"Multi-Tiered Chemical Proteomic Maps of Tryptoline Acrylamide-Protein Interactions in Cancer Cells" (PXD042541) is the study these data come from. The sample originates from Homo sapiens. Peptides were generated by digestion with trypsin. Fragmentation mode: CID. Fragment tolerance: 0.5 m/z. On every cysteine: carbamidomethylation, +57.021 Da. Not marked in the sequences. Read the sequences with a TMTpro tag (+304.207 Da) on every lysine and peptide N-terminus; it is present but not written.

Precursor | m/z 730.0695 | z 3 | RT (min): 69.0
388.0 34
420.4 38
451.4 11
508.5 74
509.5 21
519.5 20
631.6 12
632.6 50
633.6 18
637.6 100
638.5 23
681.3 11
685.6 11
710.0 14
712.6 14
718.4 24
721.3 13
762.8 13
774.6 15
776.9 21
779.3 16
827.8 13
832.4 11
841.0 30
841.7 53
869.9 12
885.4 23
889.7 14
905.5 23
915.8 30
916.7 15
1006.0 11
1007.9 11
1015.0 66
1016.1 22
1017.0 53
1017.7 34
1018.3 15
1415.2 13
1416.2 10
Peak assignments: [(451.4, "y1"), (508.5, "y2"), (774.6, "y4"), (388.0, "y4²⁺"), (889.7, "y5"), (681.3, "y9²⁺"), (779.3, "y11²⁺"), (885.4, "y13²⁺"), (420.4, "b1"), (519.5, "b2"), (632.6, "b3"), (915.8, "b6"), (776.9, "b11²⁺"), (841.0, "b12²⁺"), (869.9, "b13²⁺"), (637.6, "y3 or y8²⁺"), (509.5, "y2 isotope"), (633.6, "b3 isotope"), (916.7, "b6 isotope")]
Top candidate: DVIVPSPWTDHEGK
How sure: near certain, 99%
Modifications: only the fixed ones; Elemental formula: C87[13C]14H156N20[15N]4O29; Calculated mass: 2187.1821 Da; Matched intensity: 55%; From protein: Protein aurora borealis (BORA, Q6PGQ7); Residues: 107-120; Organism: Homo sapiens; Residues whose order the peaks leave open: V4-P5, P7-T9